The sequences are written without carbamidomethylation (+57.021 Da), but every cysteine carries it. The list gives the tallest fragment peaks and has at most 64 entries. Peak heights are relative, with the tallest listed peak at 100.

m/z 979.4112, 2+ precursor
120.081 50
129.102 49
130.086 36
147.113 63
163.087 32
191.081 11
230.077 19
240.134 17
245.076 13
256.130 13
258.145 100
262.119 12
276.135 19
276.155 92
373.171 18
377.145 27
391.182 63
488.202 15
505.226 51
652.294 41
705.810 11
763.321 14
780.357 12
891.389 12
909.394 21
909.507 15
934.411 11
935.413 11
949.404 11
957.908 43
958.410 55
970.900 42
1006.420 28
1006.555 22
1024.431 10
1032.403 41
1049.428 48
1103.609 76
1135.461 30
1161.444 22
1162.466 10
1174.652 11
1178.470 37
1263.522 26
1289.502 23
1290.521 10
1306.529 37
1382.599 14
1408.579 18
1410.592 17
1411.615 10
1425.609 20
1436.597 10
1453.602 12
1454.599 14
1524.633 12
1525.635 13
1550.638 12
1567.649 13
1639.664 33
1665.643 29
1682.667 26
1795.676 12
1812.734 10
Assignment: (carb)-FQNDRTEDEQFNDEK (confidence 99%)
Mods: carbamylation on the N-terminus
Formula: C80H116N24O34
Explained intensity: 72%
Backbone bonds with an ion: 11 of 14
Source protein: Calcium-binding protein 39 (CAB39, Q9Y376)
Position in protein: 309-323
Observed mass: 1956.808 Da
Residues the ladder does not order: Q2-N3, R5-E7
Fragment assignments: [(147.113, "y1"), (276.155, "y2"), (391.182, "y3"), (505.226, "y4"), (652.294, "y5"), (780.357, "y6"), (909.394, "y7"), (1024.431, "y8"), (705.810, "y11^2"), (1525.635, "y12"), (763.321, "y12^2"), (191.081, "b1"), (1049.428, "b8"), (1178.470, "b9"), (1306.529, "b10"), (1453.602, "b11"), (1567.649, "b12"), (1682.667, "b13"), (129.102, "y1-H2O"), (130.086, "y1-NH3"), (258.145, "y2-H2O"), (373.171, "y3-H2O"), (488.202, "y4-NH3"), (891.389, "y7-H2O"), (1006.420, "y8-H2O"), (1135.461, "y9-H2O"), (1032.403, "b8-NH3"), (1161.444, "b9-NH3"), (1289.502, "b10-NH3"), (1665.643, "b13-NH3"), (163.087, "a1"), (1425.609, "a11"), (970.900, "p-NH3^2"), (230.077, "int ND"), (245.076, "int ED"), (262.119, "int FN"), (276.135, "int QF"), (377.145, "int FND"), (120.081, "imm. F"), (1454.599, "b11 iso1")]

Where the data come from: The sample material stems from Homo sapiens. Sample conditions: clinical group: histologically normal; time: adult; material: monocytes; extract: basic reversed-phase peptide fractionation; method: basic reversed-phase fractionation, LTQ Orbitrap Elite; fraction: 06. Proteins were proteolysed with trypsin. Precursors were fragmented using HCD.